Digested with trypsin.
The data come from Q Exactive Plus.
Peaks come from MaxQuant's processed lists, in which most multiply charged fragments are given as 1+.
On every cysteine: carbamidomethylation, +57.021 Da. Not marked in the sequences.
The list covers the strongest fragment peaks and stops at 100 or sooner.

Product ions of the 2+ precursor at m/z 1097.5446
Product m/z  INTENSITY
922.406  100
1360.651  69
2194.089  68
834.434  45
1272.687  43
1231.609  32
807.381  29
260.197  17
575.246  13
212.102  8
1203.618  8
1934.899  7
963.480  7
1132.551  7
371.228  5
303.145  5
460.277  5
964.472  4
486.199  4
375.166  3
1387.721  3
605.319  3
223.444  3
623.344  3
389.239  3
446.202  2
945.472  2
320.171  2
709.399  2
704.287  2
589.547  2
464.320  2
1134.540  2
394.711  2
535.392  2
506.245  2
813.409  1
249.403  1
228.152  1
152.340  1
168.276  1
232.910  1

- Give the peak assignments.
  260.197 y2 +IK, 389.239 y3 +E, 460.277 y4 +A, 623.344 y5 +Y, 834.434 y7 +PN, 963.480 y8 +E, 1272.687 y11 +PLV, 1387.721 y12 +D, 320.171 b2 +YR, 506.245 b3 +W, 605.319 b4 +V, 807.381 b6 +SD, 922.406 b7 +D, 1132.551 b9 +PL, 1231.609 b10 +V, 1360.651 b11 +E, 1934.899 b16, 371.228 y3-H2O, 945.472 y8-H2O, 303.145 b2-NH3, 1203.618 a10, 2194.089 p, 212.102 int. PN, 375.166 int. PNY, 446.202 int. PNYA, 575.246 int. PNYAE

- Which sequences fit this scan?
    YRWVSDDPLVEPNYAEIK (0.99)

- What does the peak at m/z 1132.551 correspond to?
  Identity of m/z 1132.551: b9 - the first 9 residues (YRWVSDDPL), charge 1+.

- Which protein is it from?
  Alkyl hydroperoxide reductase (NVIE_013750, A0A060HG58), residues 148 to 165.